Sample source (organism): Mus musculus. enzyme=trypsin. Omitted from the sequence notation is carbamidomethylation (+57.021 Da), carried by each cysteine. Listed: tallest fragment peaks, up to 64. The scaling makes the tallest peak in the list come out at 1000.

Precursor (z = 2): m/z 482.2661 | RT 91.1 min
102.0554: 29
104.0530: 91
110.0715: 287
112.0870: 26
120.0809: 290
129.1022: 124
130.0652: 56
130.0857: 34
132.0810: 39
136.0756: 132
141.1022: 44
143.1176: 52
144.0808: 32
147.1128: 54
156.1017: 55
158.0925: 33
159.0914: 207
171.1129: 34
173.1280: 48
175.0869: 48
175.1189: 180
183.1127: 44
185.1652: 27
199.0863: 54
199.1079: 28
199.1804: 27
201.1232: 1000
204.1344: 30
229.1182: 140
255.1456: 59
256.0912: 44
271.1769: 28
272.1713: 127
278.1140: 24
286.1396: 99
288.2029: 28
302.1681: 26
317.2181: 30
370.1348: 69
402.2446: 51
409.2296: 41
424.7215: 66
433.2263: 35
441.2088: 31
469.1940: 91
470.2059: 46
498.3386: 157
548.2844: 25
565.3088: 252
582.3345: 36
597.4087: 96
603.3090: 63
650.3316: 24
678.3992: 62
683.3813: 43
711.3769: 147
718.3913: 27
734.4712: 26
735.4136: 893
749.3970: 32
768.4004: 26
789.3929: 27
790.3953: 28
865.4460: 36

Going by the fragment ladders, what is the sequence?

Given a precursor m/z of 482.2661 and a charge of 2+, the neutral mass equals 962.518 Da.

y ions read from the C-terminal end; the starting point is water plus a proton (19.018):
y1 175.1189: +156.1011 = R
y2 288.2029: +113.0840 = L/I
y3 402.2446: +114.0417 = N
y4 565.3088: +163.0642 = Y
y5 678.3992: +113.0904 = L/I
y6 735.4136: +57.0144 = G
The gap from the last y ion to the whole peptide (MH+) is 228.11, which corresponds to possibly D + L/I, or E + V, or M + P

Beginning at a proton (1.007), read the b ions from the N-terminus:
b2 229.1182: +228.1109 = possibly D + L/I, or E + V, or M + P
b3 286.1396: +57.0214 = G

From these steps alone: [gap 228.1109]GLYNLR. Leu and Ile weigh the same, so both are written L.

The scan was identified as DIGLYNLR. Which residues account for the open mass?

- DI: calculated 228.111, observed 228.1109
The peptide's calculated mass is 962.519 Da.

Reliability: 0.99
Marked peaks: 112.0870 -> imm(R-NH3); 136.0756 -> imm(Y); 143.1176 -> internal-IG-CO; 158.0925 -> y1-NH3; 171.1129 -> internal-IG; 175.1189 -> y1; 201.1232 -> a2; 229.1182 -> b2; 271.1769 -> y2-NH3; 278.1140 -> internal-YN; 286.1396 -> b3; 288.2029 -> y2; 402.2446 -> y3; 548.2844 -> y4-NH3; 565.3088 -> y4; 678.3992 -> y5; 718.3913 -> y6-NH3; 735.4136 -> y6